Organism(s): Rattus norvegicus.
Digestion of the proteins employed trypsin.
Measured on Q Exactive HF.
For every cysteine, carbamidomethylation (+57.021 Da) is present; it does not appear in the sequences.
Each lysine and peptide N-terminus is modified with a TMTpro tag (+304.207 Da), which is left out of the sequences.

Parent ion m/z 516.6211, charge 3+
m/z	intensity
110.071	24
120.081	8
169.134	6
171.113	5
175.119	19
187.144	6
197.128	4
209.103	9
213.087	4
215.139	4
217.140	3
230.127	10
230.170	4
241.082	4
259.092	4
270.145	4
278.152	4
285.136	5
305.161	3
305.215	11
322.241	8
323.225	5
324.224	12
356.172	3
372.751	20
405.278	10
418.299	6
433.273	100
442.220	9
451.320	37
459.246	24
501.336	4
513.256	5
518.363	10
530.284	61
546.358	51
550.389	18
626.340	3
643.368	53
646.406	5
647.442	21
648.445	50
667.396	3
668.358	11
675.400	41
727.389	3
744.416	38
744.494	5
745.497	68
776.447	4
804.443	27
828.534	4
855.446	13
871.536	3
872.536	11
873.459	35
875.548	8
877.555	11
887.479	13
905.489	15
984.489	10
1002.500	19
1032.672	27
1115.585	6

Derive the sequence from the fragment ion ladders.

Neutral mass 1546.841 Da (precursor m/z 516.6211, 3+).

From the C-terminus, the y series, with water plus one proton (19.018) as its origin:
y1 175.119: +156.101 = R
y3 459.246: +284.127 = perhaps F + H (order unknown)
y4 530.284: +71.038 = A
y5 643.368: +113.084 = L/I
y6 744.416: +101.048 = T
y7 873.459: +129.043 = E
y8 1002.500: +129.041 = E
y9 1115.585: +113.085 = L/I
From the last y ion to the intact peptide (MH+): 432.26 = Q with the terminal +304.21

b ions, from the N-terminus, starting at a proton (1.007):
b1 433.273: +432.266 = Q with the terminal +304.21
b2 546.358: +113.085 = L/I
b3 675.400: +129.042 = E
b4 804.443: +129.043 = E
b5 905.489: +101.046 = T

Result: QLEETLA[gap 284.127]R, incomplete where a mass is shown. Any L could be I.

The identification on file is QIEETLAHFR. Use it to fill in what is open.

HF weighs 284.127, for the gap of 284.127.
Total: 1546.843 Da calculated, 1546.841 Da from the precursor.

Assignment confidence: high
Peak labels: y1 at 175.119 | y3 at 459.246 | y3++ at 230.127 | y4 at 530.284 | y5 at 643.368 | y6 at 744.416 | y7 at 873.459 | y8 at 1002.500 | y9 at 1115.585 | b1 at 433.273 | b2 at 546.358 | b3 at 675.400 | b4 at 804.443 | b5 at 905.489 | y2-NH3 at 305.161 | y3-NH3 at 442.220 | y4-NH3 at 513.256 | y5-NH3 at 626.340 | y6-NH3 at 727.389 | y7-H2O at 855.446 | y8-H2O at 984.489 | b5-H2O at 887.479 | a1 at 405.278 | a2 at 518.363 | a4 at 776.447 | TL-CO internal at 187.144 | TL-H2O internal at 197.128 | AH internal at 209.103 | TL internal at 215.139 | EE-H2O internal at 241.082 | EE internal at 259.092 | HF internal at 285.136 | AHF internal at 356.172 | imm(H) at 110.071 | imm(F) at 120.081 | intact tag at 305.215